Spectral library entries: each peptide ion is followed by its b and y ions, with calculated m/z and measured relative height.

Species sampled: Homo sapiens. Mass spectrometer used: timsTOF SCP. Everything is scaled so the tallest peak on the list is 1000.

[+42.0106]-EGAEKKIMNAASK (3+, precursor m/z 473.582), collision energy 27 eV
(685.352, 1000) "b(6)"; (343.179, 929) "b(6)++"; (557.257, 795) "b(5)";
(734.387, 788) "y(7)"; (560.313, 551) "y(10)++"; (593.300, 512) "b(11)++";
(490.262, 504) "y(5)"; (621.302, 307) "y(6)"

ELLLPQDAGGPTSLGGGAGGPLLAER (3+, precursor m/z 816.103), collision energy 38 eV
(301.187, 1000) "y(5)++"; (488.283, 917) "y(4)"; (783.915, 841) "y(18)++";
(812.462, 644) "y(8)"; (883.500, 636) "y(9)"; (694.413, 576) "b(6)";
(989.503, 568) "y(22)++"; (997.543, 553) "y(11)"; (726.894, 530) "y(16)++";
(243.134, 515) "b(2)"; (698.420, 477) "y(6)"; (1392.737, 447) "b(14)";
(1054.564, 417) "y(12)"; (356.218, 379) "b(3)"; (469.302, 371) "b(4)";
(755.441, 341) "y(7)"; (1167.648, 311) "y(13)"; (937.499, 83) "b(9)";
(378.224, 68) "y(7)++"

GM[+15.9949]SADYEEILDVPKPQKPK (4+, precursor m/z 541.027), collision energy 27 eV
(518.811, 1000) "y(9)++"; (760.938, 615) "y(13)++"; (631.895, 566) "y(11)++";
(411.763, 537) "y(7)++"; (597.372, 483) "y(5)"; (899.309, 478) "b(8)";
(363.133, 454) "b(4)"; (696.417, 449) "y(12)++"; (575.353, 419) "y(10)++";
(461.298, 375) "y(8)++"; (641.224, 356) "b(6)"; (1036.615, 327) "y(9)";
(770.266, 268) "b(7)"; (478.160, 234) "b(5)"; (822.520, 181) "y(7)"

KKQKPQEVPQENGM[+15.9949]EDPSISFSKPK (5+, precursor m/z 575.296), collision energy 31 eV
(532.317, 1000) "b(9)++"; (385.256, 765) "b(3)"; (660.867, 765) "b(11)++";
(596.346, 735) "b(10)++"; (244.166, 641) "y(2)"; (483.790, 629) "b(8)++";
(691.337, 565) "y(12)++"; (347.200, 559) "y(6)++"; (606.361, 523) "y(5)";
(841.391, 494) "y(15)++"; (806.477, 482) "y(7)"; (693.393, 465) "y(6)";
(459.293, 435) "y(4)"; (719.848, 400) "y(13)++"; (1105.589, 318) "y(10)";
(990.562, 300) "y(9)"; (893.509, 265) "y(8)"; (966.573, 141) "b(8)";
(372.261, 65) "y(3)"; (1063.626, 53) "b(9)"; (1491.791, 53) "b(13)"

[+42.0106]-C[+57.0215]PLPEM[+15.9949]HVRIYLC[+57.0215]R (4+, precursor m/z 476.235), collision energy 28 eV
(306.152, 1000) "y(4)++"; (850.442, 777) "y(13)++"; (462.191, 726) "b(7)++";
(611.297, 520) "y(4)"; (923.375, 423) "b(7)"; (646.318, 406) "b(10)++";
(639.281, 360) "b(5)"; (632.326, 332) "y(9)++"; (448.234, 109) "y(3)"

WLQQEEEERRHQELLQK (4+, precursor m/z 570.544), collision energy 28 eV
(501.340, 1000) "y(4)"; (926.469, 989) "y(14)++"; (630.382, 977) "y(5)";
(428.229, 955) "b(3)"; (895.500, 943) "y(7)"; (685.330, 398) "b(5)"

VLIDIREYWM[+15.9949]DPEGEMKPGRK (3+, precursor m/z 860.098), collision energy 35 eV
(564.795, 1000) "y(10)++"; (457.288, 792) "y(4)"; (1243.610, 624) "y(11)";
(1127.025, 564) "y(18)++"; (716.424, 557) "y(6)"; (1002.562, 423) "b(8)";
(554.355, 168) "b(5)"

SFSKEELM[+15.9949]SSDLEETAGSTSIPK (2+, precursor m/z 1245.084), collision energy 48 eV
(821.404, 1000) "b(7)"; (760.420, 961) "y(8)"; (244.166, 706) "y(2)";
(990.510, 333) "y(10)"; (861.468, 70) "y(9)"

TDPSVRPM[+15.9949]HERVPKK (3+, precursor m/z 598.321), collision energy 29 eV
(846.454, 1000) "y(14)++"; (823.925, 829) "b(14)++"; (788.941, 802) "y(13)++";
(740.414, 545) "y(12)++"; (372.261, 535) "y(3)"; (471.329, 428) "y(4)";
(756.473, 380) "y(6)"; (647.364, 353) "y(10)++"